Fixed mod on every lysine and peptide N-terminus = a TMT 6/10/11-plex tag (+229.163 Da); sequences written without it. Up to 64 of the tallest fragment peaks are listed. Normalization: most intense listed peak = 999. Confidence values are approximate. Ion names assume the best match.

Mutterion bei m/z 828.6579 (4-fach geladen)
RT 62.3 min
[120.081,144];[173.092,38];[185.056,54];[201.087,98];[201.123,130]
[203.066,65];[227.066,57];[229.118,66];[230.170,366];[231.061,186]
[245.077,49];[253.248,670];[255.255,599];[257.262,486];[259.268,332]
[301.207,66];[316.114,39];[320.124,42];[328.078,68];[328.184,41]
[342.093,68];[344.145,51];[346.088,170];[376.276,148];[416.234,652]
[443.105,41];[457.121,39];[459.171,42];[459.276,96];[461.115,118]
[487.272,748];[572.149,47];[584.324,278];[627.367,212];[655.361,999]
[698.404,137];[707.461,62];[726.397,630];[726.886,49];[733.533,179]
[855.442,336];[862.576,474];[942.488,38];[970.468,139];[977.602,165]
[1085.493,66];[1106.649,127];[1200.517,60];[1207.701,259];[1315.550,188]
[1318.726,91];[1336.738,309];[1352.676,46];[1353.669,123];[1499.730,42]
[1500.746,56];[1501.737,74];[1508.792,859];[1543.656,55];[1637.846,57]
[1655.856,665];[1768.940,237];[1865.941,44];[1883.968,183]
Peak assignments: 376.276 y1 +K, 733.533 y2 +K, 862.576 y3 +E, 977.602 y4 +D, 1106.649 y5 +E, 1207.701 y6 +T, 1336.738 y7 +E, 1508.792 y9 +GD, 1655.856 y10 +F, 1768.940 y11 +L, 1883.968 y12 +D, 942.488 y12^2, 301.207 b1 +A, 416.234 b2 +D, 487.272 b3 +A, 584.324 b4 +P, 655.361 b5 +A, 726.397 b6 +A, 855.442 b7 +E, 970.468 b8 +D, 1085.493 b9 +D, 1200.517 b10 +D, 1315.550 b11 +D, 1543.656 b13 +LD, 1318.726 y7-H2O, 1637.846 y10-H2O, 1865.941 y12-H2O, 459.276 a3, 627.367 a5, 698.404 a6, 173.092 int. AE-CO, 201.087 int. AE, 201.123 int. DL-CO, 203.066 int. DD-CO, 227.066 int. ED-H2O, 229.118 int. DL, 231.061 int. DD, 245.077 int. ED, 316.114 int. AED, 320.124 int. FGD, 344.145 int. DDL, 346.088 int. DDD, 459.171 int. DDDL, 461.115 int. DDDD, 120.081 imm. F, 230.170 whole tag
Call: ADAPAAEDDDDLDLFGDETEDEKK [secure, 99%]
Modifications: only the fixed ones
Calculated monoisotopic mass: 3310.5821 Da
Matched intensity: 78%
Backbone bonds with an ion: 22 of 23
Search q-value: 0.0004
Source protein: Translation elongation factor EF1B beta/delta subunit guanine nucleotide exchange domain-containing protein (KIW84_020638, A0A9D4Y628)
Location: 93-116
Protein's organism: Pisum sativum
Precursor neutral mass: 3310.602 Da
Residues whose order the peaks leave open: G16-D17

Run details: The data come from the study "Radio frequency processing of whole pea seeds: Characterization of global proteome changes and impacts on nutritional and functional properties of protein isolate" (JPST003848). The biological source of the sample is Lathyrus oleraceus subsp. oleraceus. Sample details: material: seed protein isolate. The proteins underwent trypsin digestion. The instrument in this experiment was Q Exactive.